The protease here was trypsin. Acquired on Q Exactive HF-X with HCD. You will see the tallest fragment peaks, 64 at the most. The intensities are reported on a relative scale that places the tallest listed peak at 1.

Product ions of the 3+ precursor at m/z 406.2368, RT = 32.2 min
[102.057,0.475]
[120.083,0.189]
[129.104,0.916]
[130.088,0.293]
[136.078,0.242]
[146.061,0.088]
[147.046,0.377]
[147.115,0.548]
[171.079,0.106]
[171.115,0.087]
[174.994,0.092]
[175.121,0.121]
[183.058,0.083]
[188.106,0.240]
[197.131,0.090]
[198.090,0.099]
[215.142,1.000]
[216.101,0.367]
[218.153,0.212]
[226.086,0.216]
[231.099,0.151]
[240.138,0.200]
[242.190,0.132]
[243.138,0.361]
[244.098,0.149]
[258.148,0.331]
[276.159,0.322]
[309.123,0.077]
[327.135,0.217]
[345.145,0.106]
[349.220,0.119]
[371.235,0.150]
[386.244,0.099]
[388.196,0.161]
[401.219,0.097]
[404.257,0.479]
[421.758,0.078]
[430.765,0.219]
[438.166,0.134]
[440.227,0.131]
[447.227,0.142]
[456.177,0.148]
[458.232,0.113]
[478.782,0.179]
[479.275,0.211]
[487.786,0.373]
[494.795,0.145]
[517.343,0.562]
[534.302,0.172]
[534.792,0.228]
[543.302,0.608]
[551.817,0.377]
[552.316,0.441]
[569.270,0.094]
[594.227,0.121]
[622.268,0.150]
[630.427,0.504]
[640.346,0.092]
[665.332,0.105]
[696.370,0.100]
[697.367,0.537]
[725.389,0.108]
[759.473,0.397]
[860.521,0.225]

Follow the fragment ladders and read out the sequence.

The precursor, m/z 406.2368 with charge state 3+, has neutral mass 1215.689 Da.

The y-ion series, read from the C-terminus, with a start of 19.018 (water plus a proton):
y1 147.115: +128.097 = K
y2 276.159: +129.044 = E
y3 404.257: +128.098 = K
y4 517.343: +113.086 = L/I
y5 630.427: +113.084 = L/I
y6 759.473: +129.046 = E
y7 860.521: +101.048 = T
From the last y ion up to MH+: 356.17 = a gap, left open

The b series is read from the N-terminus and starts from a proton (1.007):
b2 243.138: +242.131 = maybe E + L/I, or K + N; order not shown
b4 458.232: +215.094 = maybe N + T, or Q + S; order not shown

The complement of y 860.521 lies 114.04 from b 243.138: N

Combined: <242.131>NTELLKEK. These steps give only the mass of each gap. Any L could be I.

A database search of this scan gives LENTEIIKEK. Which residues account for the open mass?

242.131 Da is LE, whose residues add up to 242.127.
Total: 1215.671 Da calculated, 1215.689 Da from the precursor.

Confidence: 0.99
Ions assigned: 215.142: a2; 129.104: y1-18; 543.302: y9-18(2+); 517.343: y4; 147.115: y1; 630.427: y5; 404.257: y3; 102.057: Imm-E; 759.473: y6; 487.786: y8(2+); 216.101: int(NT); 243.138: b2; 258.148: y2-18; 276.159: y2; 130.088: y1-17; 188.106: int(NT-28); 860.521: y7; 430.765: y7(2+); 327.135: int(ENT-18); 226.086: int(EN-18); 479.275: y8-17(2+); 478.782: y8-18(2+); 231.099: int(TE); 371.235: y6-18(2+); 244.098: int(EN); 242.190: int(IK); 458.232: b4; 345.145: int(ENT); 386.244: y3-18; 198.090: int(NT-18); 569.270: b5-18; 421.758: y7-18(2+)